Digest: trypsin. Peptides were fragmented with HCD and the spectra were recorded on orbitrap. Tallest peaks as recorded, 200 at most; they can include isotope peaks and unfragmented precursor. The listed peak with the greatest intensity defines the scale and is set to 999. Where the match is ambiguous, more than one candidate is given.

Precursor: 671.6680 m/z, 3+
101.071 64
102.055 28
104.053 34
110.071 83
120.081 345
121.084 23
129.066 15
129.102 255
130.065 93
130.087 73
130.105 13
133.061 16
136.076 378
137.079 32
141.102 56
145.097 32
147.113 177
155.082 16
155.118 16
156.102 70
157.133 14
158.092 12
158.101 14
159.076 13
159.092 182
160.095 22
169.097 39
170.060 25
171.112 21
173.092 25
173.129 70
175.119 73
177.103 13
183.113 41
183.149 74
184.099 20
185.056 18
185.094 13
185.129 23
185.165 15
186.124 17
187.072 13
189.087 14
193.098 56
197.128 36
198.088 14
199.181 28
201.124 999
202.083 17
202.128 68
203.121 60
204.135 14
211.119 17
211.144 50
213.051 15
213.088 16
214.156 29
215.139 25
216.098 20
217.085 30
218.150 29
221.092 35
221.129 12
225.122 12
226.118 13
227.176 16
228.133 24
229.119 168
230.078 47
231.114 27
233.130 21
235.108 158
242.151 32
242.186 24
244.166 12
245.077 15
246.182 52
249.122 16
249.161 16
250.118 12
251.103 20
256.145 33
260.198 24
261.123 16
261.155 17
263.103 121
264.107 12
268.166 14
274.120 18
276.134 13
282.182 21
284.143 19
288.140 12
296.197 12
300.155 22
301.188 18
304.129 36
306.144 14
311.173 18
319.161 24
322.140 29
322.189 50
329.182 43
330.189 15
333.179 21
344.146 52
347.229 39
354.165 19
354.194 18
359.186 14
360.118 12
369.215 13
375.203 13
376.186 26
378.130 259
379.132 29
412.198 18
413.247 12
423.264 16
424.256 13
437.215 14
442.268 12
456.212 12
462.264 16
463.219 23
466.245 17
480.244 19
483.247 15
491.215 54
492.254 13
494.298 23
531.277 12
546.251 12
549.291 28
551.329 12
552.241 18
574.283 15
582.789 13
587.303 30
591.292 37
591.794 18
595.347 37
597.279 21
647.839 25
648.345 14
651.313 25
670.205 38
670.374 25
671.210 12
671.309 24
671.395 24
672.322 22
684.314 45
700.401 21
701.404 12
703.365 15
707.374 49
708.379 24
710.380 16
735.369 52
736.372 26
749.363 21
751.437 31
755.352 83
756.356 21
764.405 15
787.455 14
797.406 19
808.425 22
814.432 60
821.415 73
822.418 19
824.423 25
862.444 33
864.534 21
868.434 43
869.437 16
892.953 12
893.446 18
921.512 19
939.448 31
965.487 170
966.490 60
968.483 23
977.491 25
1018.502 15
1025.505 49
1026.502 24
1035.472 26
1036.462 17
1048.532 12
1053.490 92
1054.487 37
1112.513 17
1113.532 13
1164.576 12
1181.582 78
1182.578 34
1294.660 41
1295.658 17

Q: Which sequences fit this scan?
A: DIDFDIIKNDNDTFTVK - firm, 99%

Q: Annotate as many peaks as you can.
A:
mz,ion
201.124,a2
120.081,imm F
378.130,int DFD
129.102,y1-18
147.113,y1
229.119,b2
1053.490,y9
1181.582,y10
130.087,y1-17
202.128,a2 iso1
491.215,b4
246.182,y2
344.146,b3
1294.660,y11
347.229,y3
1054.487,y9 iso1
591.292,y10(2+)
595.347,y5
1182.578,y10 iso1
939.448,y8
379.132,int DFD iso1
376.186,int IDF
1035.472,y9-18
647.839,y11(2+)
824.423,y7
494.298,y4
121.084,imm F iso1
463.219,a4
591.794,y10(2+) iso1
1295.658,y11 iso1
1036.462,y9-17
710.380,y6
648.345,y11(2+) iso1
130.105,y1-18 iso1